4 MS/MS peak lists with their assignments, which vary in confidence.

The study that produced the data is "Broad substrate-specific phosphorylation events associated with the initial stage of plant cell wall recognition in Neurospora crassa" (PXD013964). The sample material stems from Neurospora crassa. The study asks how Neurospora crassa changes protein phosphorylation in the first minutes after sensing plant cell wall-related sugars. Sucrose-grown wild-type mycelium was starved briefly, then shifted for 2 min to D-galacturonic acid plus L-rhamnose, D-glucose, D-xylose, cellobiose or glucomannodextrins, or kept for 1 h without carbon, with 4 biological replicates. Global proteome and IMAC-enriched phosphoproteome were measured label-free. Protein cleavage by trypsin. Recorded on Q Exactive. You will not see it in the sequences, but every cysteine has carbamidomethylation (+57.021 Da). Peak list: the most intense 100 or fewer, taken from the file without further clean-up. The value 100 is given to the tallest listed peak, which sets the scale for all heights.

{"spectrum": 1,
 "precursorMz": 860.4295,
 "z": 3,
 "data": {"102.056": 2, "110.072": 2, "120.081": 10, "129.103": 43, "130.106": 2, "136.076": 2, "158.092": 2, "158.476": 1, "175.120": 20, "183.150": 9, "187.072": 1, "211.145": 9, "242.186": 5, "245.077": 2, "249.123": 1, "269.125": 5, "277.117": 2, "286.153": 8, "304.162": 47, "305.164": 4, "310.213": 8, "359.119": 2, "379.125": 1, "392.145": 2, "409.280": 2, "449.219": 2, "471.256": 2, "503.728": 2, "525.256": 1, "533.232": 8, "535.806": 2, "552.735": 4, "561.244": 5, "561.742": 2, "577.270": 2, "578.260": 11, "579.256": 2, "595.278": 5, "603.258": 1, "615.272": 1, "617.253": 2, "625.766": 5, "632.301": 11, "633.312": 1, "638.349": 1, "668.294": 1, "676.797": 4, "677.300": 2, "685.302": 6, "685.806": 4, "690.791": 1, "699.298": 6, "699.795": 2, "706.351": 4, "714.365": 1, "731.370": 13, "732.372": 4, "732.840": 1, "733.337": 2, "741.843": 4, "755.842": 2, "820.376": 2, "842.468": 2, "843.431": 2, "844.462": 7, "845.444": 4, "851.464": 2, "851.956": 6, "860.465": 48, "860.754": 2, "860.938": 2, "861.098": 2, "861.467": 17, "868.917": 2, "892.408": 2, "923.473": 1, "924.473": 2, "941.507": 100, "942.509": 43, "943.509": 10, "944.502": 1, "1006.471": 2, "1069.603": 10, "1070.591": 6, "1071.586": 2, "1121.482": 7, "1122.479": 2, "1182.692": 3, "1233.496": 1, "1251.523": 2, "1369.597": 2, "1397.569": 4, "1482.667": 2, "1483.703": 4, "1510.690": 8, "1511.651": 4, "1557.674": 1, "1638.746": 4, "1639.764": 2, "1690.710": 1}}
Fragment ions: [(102.056, "a(1)"), (120.081, "imm(F)"), (136.076, "imm(Y)"), (158.092, "y(1)-17"), (175.120, "y(1)"), (183.150, "int. PI-28"), (187.072, "int. GE"), (211.145, "int. PI"), (242.186, "int. LK"), (245.077, "int. DE"), (249.123, "int. EF-28"), (269.125, "b(2)-17"), (277.117, "int. EF"), (286.153, "b(2)"), (304.162, "y(2)"), (305.164, "y(2) 13C"), (310.213, "int. PIV"), (359.119, "int. END"), (392.145, "int. DEF"), (409.280, "int. PIVV"), (449.219, "b(3)"), (471.256, "y(9)^2+"), (503.728, "b(8)^2+"), (533.232, "y(5)"), (552.735, "b(9)-17^2+"), (561.244, "b(9)^2+"), (561.742, "b(9)^2+ 13C"), (578.260, "b(4)"), (615.272, "y(6)-17"), (617.253, "b(10)-17^2+"), (625.766, "b(10)^2+"), (632.301, "y(6)"), (690.791, "b(11)-17^2+"), (699.298, "b(11)^2+"), (699.795, "b(11)^2+ 13C"), (706.351, "b(5)"), (731.370, "y(7)"), (732.372, "y(7) 13C"), (755.842, "b(12)^2+"), (844.462, "y(8)"), (892.408, "b(7)"), (924.473, "y(9)-17"), (941.507, "y(9)"), (942.509, "y(9) 13C"), (943.509, "y(9) 13C2"), (1006.471, "b(8)"), (1069.603, "y(10)"), (1121.482, "b(9)"), (1122.479, "b(9) 13C"), (1182.692, "y(11)"), (1233.496, "b(10)-17"), (1369.597, "a(11)"), (1397.569, "b(11)"), (1510.690, "b(12)"), (1638.746, "b(13)")]
Suggested sequence: ERYEKGENDEFLKPIVVGGDER (almost certain, 99%)
Mods: none

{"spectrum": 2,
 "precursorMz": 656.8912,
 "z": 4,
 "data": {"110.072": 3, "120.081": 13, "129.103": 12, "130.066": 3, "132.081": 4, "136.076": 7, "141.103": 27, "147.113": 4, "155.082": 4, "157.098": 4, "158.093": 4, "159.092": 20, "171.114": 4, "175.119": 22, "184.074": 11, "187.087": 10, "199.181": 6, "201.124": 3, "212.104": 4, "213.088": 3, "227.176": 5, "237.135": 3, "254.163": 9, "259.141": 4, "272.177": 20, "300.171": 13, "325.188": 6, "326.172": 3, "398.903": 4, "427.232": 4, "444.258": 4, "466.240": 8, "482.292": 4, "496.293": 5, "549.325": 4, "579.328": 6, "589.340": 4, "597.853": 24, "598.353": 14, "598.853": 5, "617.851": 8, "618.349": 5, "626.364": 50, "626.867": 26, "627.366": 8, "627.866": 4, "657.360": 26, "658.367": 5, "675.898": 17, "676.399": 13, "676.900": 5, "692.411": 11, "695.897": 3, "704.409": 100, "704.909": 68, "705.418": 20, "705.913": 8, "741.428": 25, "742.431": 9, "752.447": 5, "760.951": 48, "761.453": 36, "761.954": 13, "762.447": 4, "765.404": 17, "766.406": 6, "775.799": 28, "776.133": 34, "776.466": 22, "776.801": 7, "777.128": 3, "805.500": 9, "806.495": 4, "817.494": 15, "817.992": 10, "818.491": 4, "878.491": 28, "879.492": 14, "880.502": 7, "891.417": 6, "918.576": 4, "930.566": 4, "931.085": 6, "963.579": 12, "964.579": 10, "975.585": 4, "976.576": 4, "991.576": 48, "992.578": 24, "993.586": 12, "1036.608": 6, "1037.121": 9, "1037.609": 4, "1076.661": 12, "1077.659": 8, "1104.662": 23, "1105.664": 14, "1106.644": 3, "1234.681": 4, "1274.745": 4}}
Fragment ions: [(129.103, "int. GV-28"), (155.082, "int. GP"), (157.098, "int. GV"), (158.093, "y(1)-17"), (159.092, "imm(W)"), (171.114, "int. LG"), (175.119, "y(1)"), (199.181, "int. LL-28"), (201.124, "int. SL"), (213.088, "int. PD"), (227.176, "int. LL"), (254.163, "int. PR"), (259.141, "y(2)-17"), (272.177, "a(2)"), (300.171, "b(2)"), (326.172, "int. PDL"), (398.903, "y(11)^3+"), (427.232, "y(4)-17"), (444.258, "y(4)"), (466.240, "int. PRPD"), (496.293, "b(8)^2+"), (549.325, "y(10)^2+"), (579.328, "int. PRPDL"), (589.340, "y(11)-17^2+"), (597.853, "y(11)^2+"), (598.353, "y(11)^2+ 13C"), (598.853, "y(11)^2+ 13C2"), (617.851, "y(12)-17^2+"), (618.349, "y(12)-17^2+ 13C"), (626.364, "y(12)^2+"), (626.867, "y(12)^2+ 13C"), (627.366, "y(12)^2+ 13C2"), (627.866, "y(12)^2+ 13C3"), (675.898, "y(13)^2+"), (676.399, "y(13)^2+ 13C"), (676.900, "y(13)^2+ 13C2"), (692.411, "int. PRPDLL"), (695.897, "y(14)-17^2+"), (704.409, "y(14)^2+"), (704.909, "y(14)^2+ 13C"), (741.428, "y(7)"), (742.431, "y(7) 13C"), (760.951, "y(15)^2+"), (761.453, "y(15)^2+ 13C"), (761.954, "y(15)^2+ 13C2"), (765.404, "b(6)"), (766.406, "b(6) 13C"), (775.799, "y(22)^3+"), (776.133, "y(22)^3+ 13C"), (776.466, "y(22)^3+ 13C2"), (776.801, "y(22)^3+ 13C3"), (817.494, "y(16)^2+"), (817.992, "y(16)^2+ 13C"), (818.491, "y(16)^2+ 13C2"), (878.491, "b(7)"), (879.492, "b(7) 13C"), (880.502, "b(7) 13C2"), (963.579, "a(8)"), (964.579, "a(8) 13C"), (991.576, "b(8)"), (992.578, "b(8) 13C"), (993.586, "b(8) 13C2"), (1036.608, "y(20)^2+"), (1076.661, "a(9)"), (1077.659, "a(9) 13C"), (1104.662, "b(9)"), (1105.664, "b(9) 13C"), (1234.681, "y(12)-17")]
Suggested sequence: LWPRPDLLILGVGPSLRPLSPATR (almost certain, 99%)
Mods: none

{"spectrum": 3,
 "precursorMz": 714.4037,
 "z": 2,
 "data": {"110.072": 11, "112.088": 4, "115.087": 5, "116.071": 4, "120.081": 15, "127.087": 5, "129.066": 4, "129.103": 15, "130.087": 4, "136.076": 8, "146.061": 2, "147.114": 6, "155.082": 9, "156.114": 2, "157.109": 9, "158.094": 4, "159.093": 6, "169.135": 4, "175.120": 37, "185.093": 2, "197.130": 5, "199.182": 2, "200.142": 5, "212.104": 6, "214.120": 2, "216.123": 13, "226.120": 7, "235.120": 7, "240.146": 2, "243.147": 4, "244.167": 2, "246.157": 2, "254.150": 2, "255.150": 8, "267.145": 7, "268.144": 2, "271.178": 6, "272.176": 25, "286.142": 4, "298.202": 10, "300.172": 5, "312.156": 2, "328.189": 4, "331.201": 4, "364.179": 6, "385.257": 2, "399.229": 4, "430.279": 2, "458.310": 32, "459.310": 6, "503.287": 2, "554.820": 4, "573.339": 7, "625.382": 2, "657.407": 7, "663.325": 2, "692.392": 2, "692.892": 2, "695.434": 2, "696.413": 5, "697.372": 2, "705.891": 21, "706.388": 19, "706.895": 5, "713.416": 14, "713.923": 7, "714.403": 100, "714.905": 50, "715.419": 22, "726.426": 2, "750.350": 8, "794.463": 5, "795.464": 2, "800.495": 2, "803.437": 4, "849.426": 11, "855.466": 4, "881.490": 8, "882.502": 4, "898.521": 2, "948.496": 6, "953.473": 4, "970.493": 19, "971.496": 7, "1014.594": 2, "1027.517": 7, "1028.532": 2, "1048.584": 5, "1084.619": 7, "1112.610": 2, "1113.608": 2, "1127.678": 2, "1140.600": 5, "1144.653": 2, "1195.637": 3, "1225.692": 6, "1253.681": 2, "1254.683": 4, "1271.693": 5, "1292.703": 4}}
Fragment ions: [(112.088, "imm(R-17)"), (157.109, "y(1)-18"), (158.094, "y(1)-17"), (175.120, "y(1)"), (268.144, "b(2)-17"), (271.178, "y(2)-17"), (286.142, "int. DGL"), (458.310, "y(4)"), (459.310, "y(4) 13C"), (573.339, "y(5)"), (625.382, "b(5)"), (705.891, "precursor-17^2+"), (706.388, "precursor-17^2+ 13C"), (706.895, "precursor-17^2+ 13C2"), (714.403, "precursor^2+"), (714.905, "precursor^2+ 13C"), (726.426, "b(6)"), (803.437, "y(7)"), (855.466, "b(7)"), (953.473, "b(8)-17"), (970.493, "b(8)"), (971.496, "b(8) 13C"), (1027.517, "b(9)"), (1112.610, "a(10)"), (1113.608, "a(10) 13C"), (1140.600, "b(10)"), (1225.692, "a(11)"), (1253.681, "b(11)"), (1254.683, "y(11)-17"), (1271.693, "y(11)")]
Suggested sequence: RQLNLTEDGLLR (almost certain, 99%)
Mods: none

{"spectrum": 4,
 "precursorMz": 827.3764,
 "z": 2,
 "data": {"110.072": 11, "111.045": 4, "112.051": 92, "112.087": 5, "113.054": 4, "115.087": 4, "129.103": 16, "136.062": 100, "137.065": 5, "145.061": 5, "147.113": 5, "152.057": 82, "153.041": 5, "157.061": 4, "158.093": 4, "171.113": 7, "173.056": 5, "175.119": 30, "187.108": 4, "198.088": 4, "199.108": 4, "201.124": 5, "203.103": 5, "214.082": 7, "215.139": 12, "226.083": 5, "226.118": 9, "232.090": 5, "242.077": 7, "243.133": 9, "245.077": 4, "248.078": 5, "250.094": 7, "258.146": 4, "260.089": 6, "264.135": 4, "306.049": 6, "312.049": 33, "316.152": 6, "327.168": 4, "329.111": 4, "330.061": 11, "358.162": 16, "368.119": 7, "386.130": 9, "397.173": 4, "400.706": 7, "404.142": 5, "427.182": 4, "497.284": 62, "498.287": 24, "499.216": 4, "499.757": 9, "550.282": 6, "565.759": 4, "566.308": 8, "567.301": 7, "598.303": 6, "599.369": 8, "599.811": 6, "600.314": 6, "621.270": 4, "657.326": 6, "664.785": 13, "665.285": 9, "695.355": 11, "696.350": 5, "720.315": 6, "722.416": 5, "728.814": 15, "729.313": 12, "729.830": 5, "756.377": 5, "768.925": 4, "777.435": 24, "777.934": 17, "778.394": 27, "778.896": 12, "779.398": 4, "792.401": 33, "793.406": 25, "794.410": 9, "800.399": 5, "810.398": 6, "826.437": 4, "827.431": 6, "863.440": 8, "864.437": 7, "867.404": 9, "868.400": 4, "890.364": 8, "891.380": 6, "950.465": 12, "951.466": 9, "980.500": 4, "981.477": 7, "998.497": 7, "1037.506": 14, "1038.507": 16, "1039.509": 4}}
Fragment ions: [(112.087, "imm(R-17)"), (158.093, "y(1)-17"), (175.119, "y(1)"), (215.139, "a(2)"), (243.133, "b(2)"), (358.162, "b(3)"), (400.706, "y(7)-98^2+"), (499.757, "y(9)-98^2+"), (550.282, "y(10)-98^2+"), (599.811, "y(11)-98^2+"), (600.314, "y(11)-98^2+ 13C"), (657.326, "y(12)-98^2+"), (756.377, "b(7)"), (778.394, "precursor-98^2+"), (778.896, "precursor-98^2+ 13C"), (779.398, "precursor-98^2+ 13C2"), (800.399, "y(7)-98"), (998.497, "y(9)-98")]
Suggested sequence: IEDVTPTPSDS[+79.9663]TRR (about even, 40%); alternatively IEDVTPTPS[+79.9663]DSTRR (less likely, 30%); alternatively IEDVTPTPSDST[+79.9663]RR (less likely, 20%)